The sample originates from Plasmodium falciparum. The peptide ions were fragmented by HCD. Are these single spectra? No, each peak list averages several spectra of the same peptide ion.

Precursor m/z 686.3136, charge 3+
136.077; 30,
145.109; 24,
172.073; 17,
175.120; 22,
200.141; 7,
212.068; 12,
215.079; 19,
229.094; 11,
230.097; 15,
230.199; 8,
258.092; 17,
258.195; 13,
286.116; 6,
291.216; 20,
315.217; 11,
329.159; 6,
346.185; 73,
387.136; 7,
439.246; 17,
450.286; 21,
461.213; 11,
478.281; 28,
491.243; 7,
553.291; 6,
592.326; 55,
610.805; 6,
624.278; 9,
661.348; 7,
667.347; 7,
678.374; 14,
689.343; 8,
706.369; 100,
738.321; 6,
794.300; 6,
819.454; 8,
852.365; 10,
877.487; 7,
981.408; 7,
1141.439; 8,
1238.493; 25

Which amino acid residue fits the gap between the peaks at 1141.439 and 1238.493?
The two peaks differ by 97.054; this matches proline (P), residue mass 97.053.

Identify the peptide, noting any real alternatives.
(itraq4)-IGYNNIPC(cam)ENNYDGNR 99%

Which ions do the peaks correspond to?
imm. Y at 136.077, cleaved tag at 145.109, int(GN) at 172.073, y1 at 175.120, int(NN) at 229.094, int(PC(cam)-CO) at 230.097, a1 at 230.199, int(PC(cam)) at 258.092, b1 at 258.195, b2 at 315.217, y3-NH3 at 329.159, y3 at 346.185, int(PC(cam)E) at 387.136, a3 at 450.286, y4 at 461.213, b3 at 478.281, b4 at 592.326, y5 at 624.278, a5 at 678.374, b5-NH3 at 689.343, b5 at 706.369, y6 at 738.321, b6 at 819.454, y7 at 852.365, y8 at 981.408, y9 at 1141.439, y10 at 1238.493

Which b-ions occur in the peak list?
b1, b2, b3, b4, b5 and b6.

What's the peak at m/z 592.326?
That's b4 at m/z 592.326, in other words the first 4 residues (IGYN), charge 1+.

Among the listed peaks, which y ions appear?
y1, y3, y4, y5, y6, y7, y8, y9 and y10.